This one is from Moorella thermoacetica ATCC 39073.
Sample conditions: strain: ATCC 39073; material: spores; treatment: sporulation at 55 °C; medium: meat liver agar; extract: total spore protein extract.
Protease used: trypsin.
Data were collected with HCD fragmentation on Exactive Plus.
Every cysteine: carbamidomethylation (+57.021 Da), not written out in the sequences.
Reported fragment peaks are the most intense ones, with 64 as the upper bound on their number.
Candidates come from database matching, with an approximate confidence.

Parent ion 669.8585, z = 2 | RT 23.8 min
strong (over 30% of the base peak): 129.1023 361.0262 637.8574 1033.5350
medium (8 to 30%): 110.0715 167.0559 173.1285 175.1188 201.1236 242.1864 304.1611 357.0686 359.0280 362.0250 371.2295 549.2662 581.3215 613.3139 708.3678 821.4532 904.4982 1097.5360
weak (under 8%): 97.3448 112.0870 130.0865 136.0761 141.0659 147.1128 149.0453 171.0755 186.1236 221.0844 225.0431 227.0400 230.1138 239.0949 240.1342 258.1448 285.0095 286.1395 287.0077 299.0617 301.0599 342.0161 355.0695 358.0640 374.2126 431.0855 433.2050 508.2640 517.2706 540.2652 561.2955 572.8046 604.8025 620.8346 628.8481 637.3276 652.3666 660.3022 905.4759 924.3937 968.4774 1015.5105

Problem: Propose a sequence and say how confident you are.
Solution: IKEM(ox)IFKEER
ID confidence: 99%

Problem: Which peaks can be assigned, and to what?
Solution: 112.0870 is imm. R-NH3 | 175.1188 is y(1) | 242.1864 is b(2) | 304.1611 is y(2) | 371.2295 is b(3) | 433.2050 is y(3) | 517.2706 is y(8)-CH4SO++ | 540.2652 is y(8)-H2O++ | 549.2662 is y(8)++ | 561.2955 is y(4) | 604.8025 is y(9)-NH3++ | 613.3139 is y(9)++ | 637.8574 is precursor-CH4SO++ | 708.3678 is y(5) | 821.4532 is y(6) | 968.4774 is y(7) | 1033.5350 is y(8)-CH4SO | 1097.5360 is y(8)

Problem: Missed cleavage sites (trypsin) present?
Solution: 2, on the C-terminal side of K2 and K7.